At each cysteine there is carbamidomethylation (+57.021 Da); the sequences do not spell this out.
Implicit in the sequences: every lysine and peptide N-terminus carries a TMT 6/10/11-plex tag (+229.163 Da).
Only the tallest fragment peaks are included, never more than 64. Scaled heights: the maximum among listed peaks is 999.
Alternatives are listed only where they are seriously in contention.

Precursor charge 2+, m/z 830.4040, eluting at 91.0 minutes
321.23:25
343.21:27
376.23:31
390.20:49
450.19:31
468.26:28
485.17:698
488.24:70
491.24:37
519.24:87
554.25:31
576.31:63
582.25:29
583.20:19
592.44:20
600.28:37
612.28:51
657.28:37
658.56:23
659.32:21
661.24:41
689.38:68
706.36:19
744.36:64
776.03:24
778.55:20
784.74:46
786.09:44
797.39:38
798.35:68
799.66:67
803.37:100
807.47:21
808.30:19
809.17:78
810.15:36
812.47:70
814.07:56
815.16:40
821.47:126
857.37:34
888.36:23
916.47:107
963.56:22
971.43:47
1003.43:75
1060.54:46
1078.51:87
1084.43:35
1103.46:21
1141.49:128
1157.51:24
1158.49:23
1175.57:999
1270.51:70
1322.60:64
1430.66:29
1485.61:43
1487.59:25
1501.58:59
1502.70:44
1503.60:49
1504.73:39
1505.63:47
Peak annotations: 485.17 [y3]; 600.28 [y4]; 657.28 [y5]; 744.36 [y6]; 857.37 [y7]; 971.43 [y8]; 1141.49 [y10]; 1270.51 [y11]; 390.20 [b1]; 519.24 [b2]; 576.31 [b3]; 689.38 [b4]; 803.37 [b5]; 916.47 [b6]; 1003.43 [b7]; 1060.54 [b8]; 1175.57 [b9]; 1322.60 [b10]; 1485.61 [b11]; 321.23 [y2-NH3]; 468.26 [y3-NH3]; 582.25 [y4-H2O]; 1157.51 [b9-H2O]; 491.24 [a2]; 821.47 [prec-H2O^2]
Plausible peptides:
* CEGINISGN[+0.9840]FYR, 0.99
Modified residues: deamidation on N9 | Formula: C69[13C]4H111N18[15N]O23S | Calculated monoisotopic mass: 1658.7925 Da | Precursor mass error: +0.5 ppm | Share of listed intensity explained: 67% | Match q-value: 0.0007 | From protein: Large ribosomal subunit protein uL13 (RPL13A, P40429) | Residues: 38-49 | Protein's organism: Homo sapiens | Measured neutral mass: 1658.793 Da

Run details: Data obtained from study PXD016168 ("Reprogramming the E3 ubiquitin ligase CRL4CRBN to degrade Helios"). The specimen is from Homo sapiens. Conditions of this sample: run type: fraction series; strain: Jurkat; material: cells; health: T-cell acute lymphoblastic leukemia cell line; time: 4 hours; tmt channels: vehicle (DMSO) x3, ALV1 1 µM, ALV2 1 µM; fraction: 2. The peptides come from proteins digested with trypsin. Precursors were fragmented using CID; instrument: Orbitrap Fusion Lumos. Fragment m/z values are accurate only to about 0.5.